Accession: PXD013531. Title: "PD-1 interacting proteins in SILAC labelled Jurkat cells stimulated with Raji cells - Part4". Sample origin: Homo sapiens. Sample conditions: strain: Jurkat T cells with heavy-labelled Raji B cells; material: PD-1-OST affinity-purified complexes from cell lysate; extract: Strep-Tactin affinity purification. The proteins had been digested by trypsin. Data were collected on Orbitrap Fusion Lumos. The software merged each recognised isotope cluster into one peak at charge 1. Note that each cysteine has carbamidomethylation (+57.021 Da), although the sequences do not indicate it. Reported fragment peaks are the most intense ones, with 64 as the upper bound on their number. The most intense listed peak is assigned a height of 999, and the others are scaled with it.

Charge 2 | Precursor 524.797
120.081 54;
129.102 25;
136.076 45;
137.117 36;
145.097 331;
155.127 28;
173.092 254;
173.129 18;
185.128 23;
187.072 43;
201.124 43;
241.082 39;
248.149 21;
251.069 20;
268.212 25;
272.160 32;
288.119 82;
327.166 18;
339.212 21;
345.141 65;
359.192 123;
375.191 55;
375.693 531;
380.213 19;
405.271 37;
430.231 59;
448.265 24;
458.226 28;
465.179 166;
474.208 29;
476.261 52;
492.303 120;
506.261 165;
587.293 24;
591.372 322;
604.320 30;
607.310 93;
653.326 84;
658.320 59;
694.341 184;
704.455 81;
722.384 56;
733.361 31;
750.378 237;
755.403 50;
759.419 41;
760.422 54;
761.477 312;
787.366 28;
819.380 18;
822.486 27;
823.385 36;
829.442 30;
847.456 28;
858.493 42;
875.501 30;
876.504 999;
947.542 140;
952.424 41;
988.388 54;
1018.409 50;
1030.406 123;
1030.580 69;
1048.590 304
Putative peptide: TADGIVSHLK[Label:13C(6)15N(2)]
P(correct): 99%
Competing matches: none found
Modifications: a heavy SILAC label on K10; Molecular formula: C39[13C]6H77N11[15N]2O15; Calculated monoisotopic mass: 1047.5804 Da; Intensity explained: 52%; Bond coverage: 9 of 9; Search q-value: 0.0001; Source protein: Protein disulfide-isomerase A3 (PDIA3, P30101); Position in protein: 120-129
Peaks accounted for:
mz,ion
137.117,y1-H2O
145.097,a2
155.127,y1
173.092,b2
187.072,int(AD)
268.212,y2
288.119,b3
345.141,b4
405.271,y3
430.231,a5
458.226,b5
492.303,y4
591.372,y5
704.455,y6
761.477,y7
858.493,y8-H2O
876.504,y8
947.542,y9
1048.590,precursor